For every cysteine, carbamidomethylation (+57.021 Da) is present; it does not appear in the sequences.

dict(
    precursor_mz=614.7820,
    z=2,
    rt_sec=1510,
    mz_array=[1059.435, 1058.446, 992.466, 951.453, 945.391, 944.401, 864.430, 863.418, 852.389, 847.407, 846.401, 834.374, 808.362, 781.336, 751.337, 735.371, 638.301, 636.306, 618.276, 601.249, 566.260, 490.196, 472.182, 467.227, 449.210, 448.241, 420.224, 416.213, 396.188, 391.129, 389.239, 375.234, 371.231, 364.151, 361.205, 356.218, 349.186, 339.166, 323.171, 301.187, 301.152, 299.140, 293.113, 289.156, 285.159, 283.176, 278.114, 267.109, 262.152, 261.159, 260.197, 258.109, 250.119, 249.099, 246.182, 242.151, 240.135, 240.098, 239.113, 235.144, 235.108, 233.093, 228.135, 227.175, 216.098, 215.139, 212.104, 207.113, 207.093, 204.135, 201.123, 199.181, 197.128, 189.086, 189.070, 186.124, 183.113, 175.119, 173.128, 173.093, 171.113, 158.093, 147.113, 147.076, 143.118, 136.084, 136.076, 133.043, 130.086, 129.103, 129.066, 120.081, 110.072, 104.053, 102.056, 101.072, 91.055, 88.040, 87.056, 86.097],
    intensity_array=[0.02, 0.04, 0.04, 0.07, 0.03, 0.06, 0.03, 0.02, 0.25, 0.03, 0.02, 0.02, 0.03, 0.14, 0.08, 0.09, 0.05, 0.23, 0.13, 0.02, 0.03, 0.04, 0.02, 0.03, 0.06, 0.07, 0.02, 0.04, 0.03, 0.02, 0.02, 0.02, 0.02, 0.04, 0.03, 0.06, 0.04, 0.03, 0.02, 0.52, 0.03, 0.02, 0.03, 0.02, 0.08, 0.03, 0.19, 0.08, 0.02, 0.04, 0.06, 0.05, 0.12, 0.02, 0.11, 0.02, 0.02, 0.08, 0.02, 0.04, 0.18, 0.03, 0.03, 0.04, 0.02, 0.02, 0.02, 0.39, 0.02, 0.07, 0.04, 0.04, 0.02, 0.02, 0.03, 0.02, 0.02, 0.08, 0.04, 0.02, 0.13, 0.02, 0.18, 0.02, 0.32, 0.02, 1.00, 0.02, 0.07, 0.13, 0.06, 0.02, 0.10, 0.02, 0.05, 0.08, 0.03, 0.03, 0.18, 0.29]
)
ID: GLNYYSDDPGK
Confidence: 0.99
PTMs: none | Elemental formula: C54H77N13O20 | Calculated mass: 1227.5408 Da | Error: +7.0 ppm | Share of listed intensity explained: 51% | Cleavages seen: 8 of 10 | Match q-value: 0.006 | Observed mass: 1227.549 Da
Peak assignments:
86.097: immonium L/I
87.056: immonium N
88.040: immonium D
129.103: y1-18
130.086: y1-17
136.076: immonium Y
143.118: a2
147.113: y1
171.113: b2
186.124: y2-18
204.135: y2
228.135: LN internal
250.119: NY-28 internal
278.114: NY internal
283.176: y3-18
285.159: b3
301.187: y3
416.213: y4
601.249: y6-17
618.276: y6
781.336: y7
944.401: y8
1058.446: y9

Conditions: The protein sample was treated with trypsin for digestion. Dissociation method: HCD.